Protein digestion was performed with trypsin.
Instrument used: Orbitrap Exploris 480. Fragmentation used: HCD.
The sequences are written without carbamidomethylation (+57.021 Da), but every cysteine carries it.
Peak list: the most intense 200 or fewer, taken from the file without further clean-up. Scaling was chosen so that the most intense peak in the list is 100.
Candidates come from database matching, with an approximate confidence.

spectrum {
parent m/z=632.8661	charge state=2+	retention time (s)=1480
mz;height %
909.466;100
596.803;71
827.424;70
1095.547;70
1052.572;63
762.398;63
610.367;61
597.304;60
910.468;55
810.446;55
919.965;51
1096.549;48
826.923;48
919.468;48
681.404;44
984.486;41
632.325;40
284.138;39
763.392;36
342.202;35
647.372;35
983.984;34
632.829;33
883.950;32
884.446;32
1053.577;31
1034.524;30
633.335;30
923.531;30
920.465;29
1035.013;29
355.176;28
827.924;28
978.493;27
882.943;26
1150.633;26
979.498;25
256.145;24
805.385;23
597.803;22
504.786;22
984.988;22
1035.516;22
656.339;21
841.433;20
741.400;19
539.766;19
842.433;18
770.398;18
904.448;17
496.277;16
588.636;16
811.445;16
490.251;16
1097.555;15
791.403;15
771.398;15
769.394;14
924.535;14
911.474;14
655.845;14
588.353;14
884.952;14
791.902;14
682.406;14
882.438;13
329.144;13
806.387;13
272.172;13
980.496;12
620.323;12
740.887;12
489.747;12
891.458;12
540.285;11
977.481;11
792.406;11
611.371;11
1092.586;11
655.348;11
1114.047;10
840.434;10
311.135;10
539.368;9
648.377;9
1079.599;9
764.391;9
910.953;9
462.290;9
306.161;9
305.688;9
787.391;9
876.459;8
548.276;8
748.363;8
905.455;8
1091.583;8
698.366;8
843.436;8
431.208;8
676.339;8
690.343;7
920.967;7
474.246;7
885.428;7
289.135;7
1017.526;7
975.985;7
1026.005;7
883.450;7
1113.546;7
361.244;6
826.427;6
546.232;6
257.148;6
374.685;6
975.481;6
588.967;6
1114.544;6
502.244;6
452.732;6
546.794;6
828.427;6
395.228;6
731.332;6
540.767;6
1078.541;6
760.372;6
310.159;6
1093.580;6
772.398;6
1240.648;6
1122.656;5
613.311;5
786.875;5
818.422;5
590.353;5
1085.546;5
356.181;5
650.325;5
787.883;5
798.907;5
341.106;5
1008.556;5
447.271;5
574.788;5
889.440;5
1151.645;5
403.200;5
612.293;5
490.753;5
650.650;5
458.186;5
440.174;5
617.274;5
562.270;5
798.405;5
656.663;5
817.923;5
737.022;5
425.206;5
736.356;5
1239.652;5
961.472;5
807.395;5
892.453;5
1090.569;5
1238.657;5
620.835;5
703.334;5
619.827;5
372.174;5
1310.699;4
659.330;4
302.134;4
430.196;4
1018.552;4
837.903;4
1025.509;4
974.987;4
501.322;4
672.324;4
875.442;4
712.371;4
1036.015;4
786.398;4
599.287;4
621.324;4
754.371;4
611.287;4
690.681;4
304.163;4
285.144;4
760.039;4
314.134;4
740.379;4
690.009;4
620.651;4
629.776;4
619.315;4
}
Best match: LVELEAPQLPR (low) / IVELEAPQLPR (low)
Precursor neutral mass: 1263.718 Da
What each peak is, assuming the first:
1052.572: y(9)
610.367: y(5)
810.446: y(7)
681.404: y(6)
342.202: b(3)
1053.577: y(9)+i
923.531: y(8)
811.445: y(7)+i
924.535: y(8)+i
682.406: y(6)+i
272.172: y(2)
611.371: y(5)+i
305.688: y(5)^2
Probably co-isolated: LQGDGLAFIHAGGTLHER [z=3] - y(2) 304.163, y(5) 655.348, y(6) 712.371, y(7) 769.394, y(8) 840.434, y(10) 1090.569